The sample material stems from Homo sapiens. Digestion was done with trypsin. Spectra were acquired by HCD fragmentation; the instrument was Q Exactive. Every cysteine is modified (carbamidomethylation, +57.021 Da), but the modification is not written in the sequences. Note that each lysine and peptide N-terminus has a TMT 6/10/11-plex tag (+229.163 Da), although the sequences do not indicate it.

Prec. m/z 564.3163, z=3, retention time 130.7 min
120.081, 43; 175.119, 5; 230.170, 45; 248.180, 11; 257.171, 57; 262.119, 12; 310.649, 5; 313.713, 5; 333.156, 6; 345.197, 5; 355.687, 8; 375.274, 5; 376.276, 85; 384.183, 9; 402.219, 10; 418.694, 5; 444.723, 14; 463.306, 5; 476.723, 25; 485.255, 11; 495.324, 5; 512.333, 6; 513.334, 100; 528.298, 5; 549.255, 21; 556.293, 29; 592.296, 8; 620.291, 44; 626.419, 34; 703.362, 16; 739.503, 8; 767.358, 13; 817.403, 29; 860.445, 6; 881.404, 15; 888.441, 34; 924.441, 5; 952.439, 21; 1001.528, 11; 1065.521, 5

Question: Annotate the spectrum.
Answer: 376.276 y1+ +K, 513.334 y2+ +H, 257.171 y2++, 626.419 y3+ +I, 313.713 y3++, 739.503 y4+ +L, 345.197 b1+ +D, 402.219 b2+ +G, 549.255 b3+ +M[Oxidation], 620.291 b4+ +A, 767.358 b5+ +F, 881.404 b6+ +N, 952.439 b7+ +A, 1065.521 b8+ +L, 495.324 y2-H2O+, 485.255 b3-CH4SO+, 556.293 b4-CH4SO+, 703.362 b5-CH4SO+, 817.403 b6-CH4SO+, 888.441 b7-CH4SO+, 1001.528 b8-CH4SO+, 592.296 a4+, 924.441 a7+, 262.119 internal FN, 333.156 internal AFN, 120.081 imm F, 230.170 cleaved tag

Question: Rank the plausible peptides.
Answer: DGM[Oxidation]AFNALIHK (confidence 99%)

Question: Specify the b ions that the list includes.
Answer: b1, b2, b3, b4, b5, b6, b7 and b8.

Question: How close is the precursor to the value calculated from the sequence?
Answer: That is an error of -0.4 ppm, since the calculated m/z is 564.3165.

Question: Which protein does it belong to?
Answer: Spectrin beta chain, non-erythrocytic 1 (SPTBN1, Q01082), residues 204 to 214.